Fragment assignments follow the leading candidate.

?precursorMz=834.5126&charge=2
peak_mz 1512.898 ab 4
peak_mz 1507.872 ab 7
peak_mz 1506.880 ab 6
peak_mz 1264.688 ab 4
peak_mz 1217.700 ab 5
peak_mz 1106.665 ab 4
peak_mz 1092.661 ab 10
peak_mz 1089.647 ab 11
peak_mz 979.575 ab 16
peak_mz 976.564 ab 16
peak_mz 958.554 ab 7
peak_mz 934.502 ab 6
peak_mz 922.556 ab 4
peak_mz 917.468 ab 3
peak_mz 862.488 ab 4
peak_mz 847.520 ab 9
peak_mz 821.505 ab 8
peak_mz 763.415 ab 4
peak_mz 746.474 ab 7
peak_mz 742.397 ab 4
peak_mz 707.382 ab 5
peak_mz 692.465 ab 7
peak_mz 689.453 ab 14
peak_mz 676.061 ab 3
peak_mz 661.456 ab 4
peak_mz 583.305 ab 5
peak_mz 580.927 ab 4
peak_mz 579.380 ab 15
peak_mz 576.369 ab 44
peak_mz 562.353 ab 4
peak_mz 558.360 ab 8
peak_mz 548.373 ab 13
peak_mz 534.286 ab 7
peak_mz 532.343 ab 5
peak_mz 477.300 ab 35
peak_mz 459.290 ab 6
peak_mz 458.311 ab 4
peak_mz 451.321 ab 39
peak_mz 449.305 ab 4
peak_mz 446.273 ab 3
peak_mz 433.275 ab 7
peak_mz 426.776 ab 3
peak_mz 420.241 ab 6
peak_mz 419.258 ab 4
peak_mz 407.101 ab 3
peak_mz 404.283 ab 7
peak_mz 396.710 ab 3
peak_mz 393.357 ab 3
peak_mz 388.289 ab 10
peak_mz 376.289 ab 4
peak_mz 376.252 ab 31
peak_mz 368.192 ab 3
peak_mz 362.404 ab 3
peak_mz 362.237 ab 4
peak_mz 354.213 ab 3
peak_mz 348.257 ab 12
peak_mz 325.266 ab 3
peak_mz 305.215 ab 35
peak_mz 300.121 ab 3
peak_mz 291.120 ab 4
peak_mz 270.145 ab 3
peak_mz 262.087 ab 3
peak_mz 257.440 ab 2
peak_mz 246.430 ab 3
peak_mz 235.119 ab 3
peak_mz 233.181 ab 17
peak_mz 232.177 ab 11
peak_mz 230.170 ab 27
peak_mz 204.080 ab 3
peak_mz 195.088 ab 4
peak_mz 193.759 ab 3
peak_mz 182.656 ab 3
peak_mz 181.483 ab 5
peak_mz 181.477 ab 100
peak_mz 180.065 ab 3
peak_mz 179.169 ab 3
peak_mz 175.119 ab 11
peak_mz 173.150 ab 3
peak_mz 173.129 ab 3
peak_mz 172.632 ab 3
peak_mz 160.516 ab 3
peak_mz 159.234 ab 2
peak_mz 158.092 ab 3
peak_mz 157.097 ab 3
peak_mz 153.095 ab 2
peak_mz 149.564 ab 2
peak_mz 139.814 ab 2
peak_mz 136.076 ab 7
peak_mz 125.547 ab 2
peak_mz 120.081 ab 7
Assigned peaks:
y1	451.321
y2	579.380
y3	692.465
y4	821.505
y5	922.556
y6	979.575
y7	1092.661
b1	376.252
b2	477.300
b3	576.369
b4	689.453
b5	746.474
b6	847.520
b7	976.564
b8	1089.647
b9	1217.700
y2-NH3	562.353
b2-H2O	459.290
b3-H2O	558.360
b7-H2O	958.554
a1	348.257
a2	449.305
a3	548.373
a4	661.456
cleaved tag	305.215
Shortlist: {"[+304.2071]-ATVLGTELQK[+304.2071]": "99%"}
Elemental formula: C62[13C]14H132N14[15N]4O22
Error: -0.5 ppm
Explained intensity: 47%
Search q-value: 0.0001
Precursor neutral mass: 1667.011 Da

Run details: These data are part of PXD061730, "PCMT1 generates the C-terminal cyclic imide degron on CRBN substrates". Species listed for the study: Homo sapiens and Mus musculus. Sample details: run type: fraction series; material: hippocampus; tmt channels: wild type and Crbn knockout mice (4 each); fraction: 14. The protein sample was treated with trypsin for digestion. Note that the data were acquired on Orbitrap Eclipse with HCD fragmentation.